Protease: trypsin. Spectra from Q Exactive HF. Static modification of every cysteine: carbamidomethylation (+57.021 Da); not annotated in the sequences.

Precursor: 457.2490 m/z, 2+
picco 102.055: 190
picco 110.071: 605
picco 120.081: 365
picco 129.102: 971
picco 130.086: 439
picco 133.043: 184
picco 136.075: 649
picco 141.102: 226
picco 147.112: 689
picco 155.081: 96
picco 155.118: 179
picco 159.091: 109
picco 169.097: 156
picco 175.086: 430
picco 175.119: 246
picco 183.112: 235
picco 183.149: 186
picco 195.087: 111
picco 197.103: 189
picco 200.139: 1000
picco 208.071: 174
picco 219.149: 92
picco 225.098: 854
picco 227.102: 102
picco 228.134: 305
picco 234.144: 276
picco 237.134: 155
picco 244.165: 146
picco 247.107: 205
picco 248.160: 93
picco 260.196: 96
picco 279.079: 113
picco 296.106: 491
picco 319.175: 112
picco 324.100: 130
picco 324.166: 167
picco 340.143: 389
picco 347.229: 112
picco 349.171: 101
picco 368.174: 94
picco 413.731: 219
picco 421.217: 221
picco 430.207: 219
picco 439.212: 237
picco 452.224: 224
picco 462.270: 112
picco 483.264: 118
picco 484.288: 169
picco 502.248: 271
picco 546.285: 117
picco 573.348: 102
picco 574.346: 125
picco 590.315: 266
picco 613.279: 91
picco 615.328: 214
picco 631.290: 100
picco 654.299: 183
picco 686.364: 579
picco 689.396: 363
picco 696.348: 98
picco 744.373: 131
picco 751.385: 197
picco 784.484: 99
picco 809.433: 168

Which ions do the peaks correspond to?
200.139 is a2, 129.102 is y1-H2O, 147.112 is y1, 110.071 is immonium H, 686.364 is y6, 130.086 is y1-NH3, 340.143 is AMH internal, 228.134 is b2, 439.212 is AMHV internal, 430.207 is b4, 615.328 is y5, 484.288 is y4, 347.229 is y3, 368.174 is MHV internal, 248.160 is y2

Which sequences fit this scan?
NLAMHVTK, probability 99%

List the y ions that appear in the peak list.
y1, y2, y3, y4, y5 and y6.

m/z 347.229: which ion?
That's y3 at m/z 347.229, in other words the last 3 residues (VTK), charge 1+.

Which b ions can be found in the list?
b2 and b4.